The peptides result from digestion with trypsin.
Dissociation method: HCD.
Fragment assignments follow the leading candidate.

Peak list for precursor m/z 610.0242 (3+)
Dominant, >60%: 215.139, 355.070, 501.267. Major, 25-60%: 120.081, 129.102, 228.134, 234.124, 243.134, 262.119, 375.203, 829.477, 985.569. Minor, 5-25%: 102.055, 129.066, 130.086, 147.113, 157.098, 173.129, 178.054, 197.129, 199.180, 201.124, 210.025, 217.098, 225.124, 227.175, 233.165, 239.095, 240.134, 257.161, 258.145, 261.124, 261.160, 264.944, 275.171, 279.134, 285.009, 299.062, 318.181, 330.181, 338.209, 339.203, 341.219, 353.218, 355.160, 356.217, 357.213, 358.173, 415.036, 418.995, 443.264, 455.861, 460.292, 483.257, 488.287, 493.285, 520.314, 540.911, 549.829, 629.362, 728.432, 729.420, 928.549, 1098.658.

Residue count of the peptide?
16 residues in total.

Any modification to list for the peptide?
Negative.

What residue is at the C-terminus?
Lysine, i.e. K.

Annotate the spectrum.
147.113 [y1 +K] | 275.171 [y2 +Q] | 501.267 [y4 +PE] | 629.362 [y5 +K] | 728.432 [y6 +V] | 829.477 [y7 +T] | 928.549 [y8 +V] | 985.569 [y9 +G] | 493.285 [y9^2] | 1098.658 [y10 +I] | 549.829 [y10^2] | 243.134 [b2 +EI] | 356.217 [b3 +L] | 129.102 [y1-H2O] | 130.086 [y1-NH3] | 257.161 [y2-H2O] | 258.145 [y2-NH3] | 483.257 [y4-H2O] | 225.124 [b2-H2O] | 338.209 [b3-H2O] | 102.055 [a1] | 215.139 [a2] | 157.098 [GV internal] | 173.129 [VT-CO internal] | 199.180 [IL-CO internal] | 201.124 [VT internal] | 227.175 [IL internal] | 228.134 [LN internal] | 233.165 [FI-CO internal] | 234.124 [NF-CO internal] | 261.160 [FI internal] | 262.119 [NF internal] | 318.181 [FIG internal] | 341.219 [LLN internal] | 355.160 [PEQ internal] | 357.213 [GVTV internal] | 375.203 [LNF internal] | 488.287 [LLNF internal] | 120.081 [imm(F)]

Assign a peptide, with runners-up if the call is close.
EILLNFIGVTVKPEQK - almost certain

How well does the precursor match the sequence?
Against the calculated m/z of 610.0241, the error is +0.1 ppm.

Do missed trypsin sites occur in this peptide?
There are none.

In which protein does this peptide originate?
Cilia- and flagella-associated protein 65 (CFAP65, Q6ZU64), residues 1280 to 1295.

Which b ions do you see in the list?
b2 and b3.